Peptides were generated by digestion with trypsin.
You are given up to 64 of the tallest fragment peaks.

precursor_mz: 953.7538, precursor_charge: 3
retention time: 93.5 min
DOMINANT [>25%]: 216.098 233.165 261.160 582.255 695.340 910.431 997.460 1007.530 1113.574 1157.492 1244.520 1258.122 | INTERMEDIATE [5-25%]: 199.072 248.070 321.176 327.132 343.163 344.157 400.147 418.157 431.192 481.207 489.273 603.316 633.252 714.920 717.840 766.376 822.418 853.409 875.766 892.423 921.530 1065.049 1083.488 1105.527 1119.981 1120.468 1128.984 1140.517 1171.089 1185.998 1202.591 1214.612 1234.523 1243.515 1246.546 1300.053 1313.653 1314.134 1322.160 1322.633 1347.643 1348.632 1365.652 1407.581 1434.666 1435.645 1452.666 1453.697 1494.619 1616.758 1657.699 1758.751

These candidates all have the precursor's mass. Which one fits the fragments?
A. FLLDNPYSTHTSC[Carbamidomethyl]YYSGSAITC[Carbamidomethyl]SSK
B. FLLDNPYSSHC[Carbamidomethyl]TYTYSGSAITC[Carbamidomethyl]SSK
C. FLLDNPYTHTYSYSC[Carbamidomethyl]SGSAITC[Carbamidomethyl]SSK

Candidate C: FLLDNPYTHTYSYSC[Carbamidomethyl]SGSAITC[Carbamidomethyl]SSK.

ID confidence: 90%
Assigned peaks: 233.165 -> a2 | 261.160 -> b2 | 997.460 -> y10 | 582.255 -> y5 | 1244.520 -> y12 | 910.431 -> y9 | 216.098 -> int. GSA | 1157.492 -> y11 | 695.340 -> y6 | 766.376 -> y7 | 1128.984 -> y20^2 | 853.409 -> y8 | 1300.053 -> y23^2 | 481.207 -> y4 | 1243.515 -> y22^2 | 1185.998 -> y21^2 | 1494.619 -> y14 | 321.176 -> y3 | 1407.581 -> y13 | 1435.645 -> b12-NH3 | 1452.666 -> b12 | 1365.652 -> b11 | 1120.468 -> y20-NH3^2 | 1434.666 -> b12-H2O | 248.070 -> int. SC[Carbamidomethyl] | 489.273 -> b4 | 327.132 -> int. DNP | 1657.699 -> y15 | 1758.751 -> y16 | 1119.981 -> y20-H2O^2 | 1234.523 -> y22-H2O^2 | 717.840 -> b12-H2O^2 | 892.423 -> y9-H2O | 1202.591 -> b10 | 603.316 -> b5 | 1348.632 -> b11-NH3 | 1347.643 -> b11-H2O | 343.163 -> int. LDN